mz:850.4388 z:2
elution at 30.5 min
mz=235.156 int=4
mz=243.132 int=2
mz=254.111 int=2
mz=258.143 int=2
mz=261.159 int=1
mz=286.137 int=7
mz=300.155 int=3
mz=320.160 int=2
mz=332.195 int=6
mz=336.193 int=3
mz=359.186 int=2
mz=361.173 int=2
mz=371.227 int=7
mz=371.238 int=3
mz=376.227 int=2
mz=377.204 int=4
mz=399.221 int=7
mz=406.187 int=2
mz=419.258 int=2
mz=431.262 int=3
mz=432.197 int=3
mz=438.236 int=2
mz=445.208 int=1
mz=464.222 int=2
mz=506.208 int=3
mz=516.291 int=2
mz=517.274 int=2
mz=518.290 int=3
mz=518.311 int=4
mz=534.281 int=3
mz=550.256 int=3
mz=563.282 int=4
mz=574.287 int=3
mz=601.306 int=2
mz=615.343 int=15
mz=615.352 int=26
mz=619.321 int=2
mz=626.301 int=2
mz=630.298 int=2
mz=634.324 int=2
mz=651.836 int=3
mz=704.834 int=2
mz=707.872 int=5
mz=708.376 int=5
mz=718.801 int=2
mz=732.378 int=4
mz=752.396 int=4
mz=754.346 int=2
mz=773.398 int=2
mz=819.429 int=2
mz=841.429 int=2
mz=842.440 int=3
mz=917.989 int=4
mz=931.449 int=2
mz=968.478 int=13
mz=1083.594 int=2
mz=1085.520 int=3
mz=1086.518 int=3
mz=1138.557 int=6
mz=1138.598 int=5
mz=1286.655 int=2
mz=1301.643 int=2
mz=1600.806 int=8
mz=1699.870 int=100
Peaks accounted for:
261.159: y_3 +GGK
332.195: y_4 +A
431.262: y_5 +V
518.290: y_6 +S
615.343: y_7 +P
752.396: y_8 +H
968.478: y_10 +SE
1138.598: y_12 +GL
1301.643: y_13 +Y
707.872: y_14++ +L
1600.806: y_16 +GE
286.137: b_3 +VGE
399.221: b_4 +L
732.378: b_7 +YGL
819.429: b_8 +S
1085.520: b_10 +EH
601.306: b_6-H2O
626.301: b_12-H2O++
258.143: a_3
371.227: a_4
841.429: p-H2O++
1699.870: p
300.155: int(GEL)
708.376: y_14++ isotope
1086.518: b_10 isotope
Matches:
1. VGELYGLSEHPSVAGGK (near certain)
Elemental formula: C75H118N20O25
Precursor mass error: +3.1 ppm
Cleavages seen: 12 of 16

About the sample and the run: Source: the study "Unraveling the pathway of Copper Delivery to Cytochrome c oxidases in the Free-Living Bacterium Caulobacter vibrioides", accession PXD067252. The sample is from Caulobacter vibrioides NA1000. Proteins were subjected to digestion with trypsin. MS instrument: timsTOF Pro.